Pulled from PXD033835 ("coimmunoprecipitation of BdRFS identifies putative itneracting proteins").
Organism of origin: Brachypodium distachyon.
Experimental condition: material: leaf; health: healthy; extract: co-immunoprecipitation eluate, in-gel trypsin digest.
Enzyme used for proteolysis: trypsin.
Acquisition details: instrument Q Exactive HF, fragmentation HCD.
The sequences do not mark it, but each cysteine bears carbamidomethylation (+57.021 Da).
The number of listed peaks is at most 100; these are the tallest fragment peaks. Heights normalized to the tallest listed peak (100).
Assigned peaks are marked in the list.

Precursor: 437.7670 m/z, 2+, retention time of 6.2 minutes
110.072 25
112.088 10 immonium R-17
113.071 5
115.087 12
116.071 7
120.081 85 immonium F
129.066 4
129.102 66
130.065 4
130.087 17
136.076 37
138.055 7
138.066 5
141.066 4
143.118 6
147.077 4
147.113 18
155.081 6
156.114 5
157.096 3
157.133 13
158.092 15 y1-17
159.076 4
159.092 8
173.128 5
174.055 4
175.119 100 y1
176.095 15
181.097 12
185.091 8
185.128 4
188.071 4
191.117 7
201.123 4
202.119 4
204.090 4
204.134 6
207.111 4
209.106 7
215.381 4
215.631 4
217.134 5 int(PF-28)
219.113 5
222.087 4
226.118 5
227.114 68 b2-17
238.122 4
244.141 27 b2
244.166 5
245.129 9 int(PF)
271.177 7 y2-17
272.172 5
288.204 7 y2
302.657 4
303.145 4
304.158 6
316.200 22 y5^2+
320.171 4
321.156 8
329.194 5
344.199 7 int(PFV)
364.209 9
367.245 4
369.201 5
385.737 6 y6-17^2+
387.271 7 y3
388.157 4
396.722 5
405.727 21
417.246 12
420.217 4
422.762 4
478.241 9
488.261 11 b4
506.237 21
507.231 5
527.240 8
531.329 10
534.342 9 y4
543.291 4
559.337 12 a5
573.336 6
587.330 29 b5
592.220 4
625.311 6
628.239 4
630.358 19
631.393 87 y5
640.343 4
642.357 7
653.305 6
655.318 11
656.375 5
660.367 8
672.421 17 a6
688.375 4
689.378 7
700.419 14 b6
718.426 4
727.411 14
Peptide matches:
1. SRPFVIR, good
PTMs: none | Molecular formula: C40H67N13O9 | Precursor mass error: +1.1 ppm | Share of listed intensity explained: 46% | Bonds covered: 5 of 6 | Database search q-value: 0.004 | Residues whose order the peaks leave open: S1-R2